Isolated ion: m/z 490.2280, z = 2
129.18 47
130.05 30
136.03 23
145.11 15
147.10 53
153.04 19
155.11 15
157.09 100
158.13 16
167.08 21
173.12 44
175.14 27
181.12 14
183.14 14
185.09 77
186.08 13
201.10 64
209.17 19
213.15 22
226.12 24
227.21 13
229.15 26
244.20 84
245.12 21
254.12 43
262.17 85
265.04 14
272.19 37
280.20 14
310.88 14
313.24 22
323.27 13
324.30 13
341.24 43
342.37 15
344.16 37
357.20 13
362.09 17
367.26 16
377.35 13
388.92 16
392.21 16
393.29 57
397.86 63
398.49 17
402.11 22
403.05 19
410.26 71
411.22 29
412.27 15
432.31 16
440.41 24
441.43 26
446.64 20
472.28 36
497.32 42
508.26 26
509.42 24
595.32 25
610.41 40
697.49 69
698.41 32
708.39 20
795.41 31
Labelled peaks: 129.18 -> y(1)-H2O, 147.10 -> y(1), 157.09 -> a(2), 167.08 -> b(2)-H2O, 185.09 -> b(2), 244.20 -> y(2) or a(3), 254.12 -> b(3)-H2O, 272.19 -> b(3), 313.24 -> y(3)-H3PO4, 367.26 -> b(4)-H2O, 410.26 -> y(4)-H3PO4, 411.22 -> y(3), 441.43 -> precursor-H3PO4++, 472.28 -> b(5), 497.32 -> y(5)-H3PO4, 508.26 -> y(4), 595.32 -> y(5), 610.41 -> y(6)-H3PO4, 697.49 -> y(7)-H3PO4, 698.41 -> y(7)-H3PO4 iso1, 708.39 -> y(6), 795.41 -> y(7)
Likeliest peptide: SPSLSPS[+79.9663]PK (confidence 95%) / SPSLS[+79.9663]PSPK (confidence 5%)
Modified residues: phosphorylation on S7 | Formula: C39H67N10O17P | Mass error: -0.9 ppm | Cleavages seen: 6 of 8 | From protein: Serine/arginine repetitive matrix protein 3 (Srrm3, Q80WV7) | Residues: 514-522 | Protein's organism: Mus musculus | Residues the ladder does not order: S1-P2, S7-P8

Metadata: Sample origin: Mus musculus. These spectra were measured on Orbitrap Fusion Lumos. Fragment tolerance: 0.5 m/z.